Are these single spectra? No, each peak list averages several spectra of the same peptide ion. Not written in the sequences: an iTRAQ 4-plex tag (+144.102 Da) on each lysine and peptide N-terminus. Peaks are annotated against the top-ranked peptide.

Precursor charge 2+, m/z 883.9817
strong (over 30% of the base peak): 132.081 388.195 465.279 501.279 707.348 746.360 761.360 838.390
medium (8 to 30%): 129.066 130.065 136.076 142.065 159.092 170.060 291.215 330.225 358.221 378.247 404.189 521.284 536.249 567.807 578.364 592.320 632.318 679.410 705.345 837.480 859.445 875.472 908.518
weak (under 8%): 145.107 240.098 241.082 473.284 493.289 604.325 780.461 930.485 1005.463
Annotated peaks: 291.22 -> y1+ +K, 378.25 -> y2+ +S, 465.28 -> y3+ +S, 578.36 -> y4+ +L, 679.41 -> y5+ +T, 780.46 -> y6+ +T, 837.48 -> y7+ +G, 908.52 -> y8+ +A, 388.20 -> b2+ +QD, 501.28 -> b3+ +L, 632.32 -> b4+ +M, 746.36 -> b5+ +N, 859.45 -> b6+ +I, 930.49 -> b7+ +A, 473.28 -> a3+, 604.33 -> a4+, 875.47 -> parent-NH3++, 145.11 -> whole tag
Top hit: QDLMNIAGTTLSSK
Chance of being right: 0.99
PTMs: only the fixed ones | Formula: C69[13C]6H131N19[15N]2O25S | Theoretical neutral mass: 1765.9488 Da | Intensity explained: 41% | Backbone bonds with an ion: 12 of 13

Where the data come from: The biological source of the sample is Plasmodium falciparum. Fragmentation mode: HCD.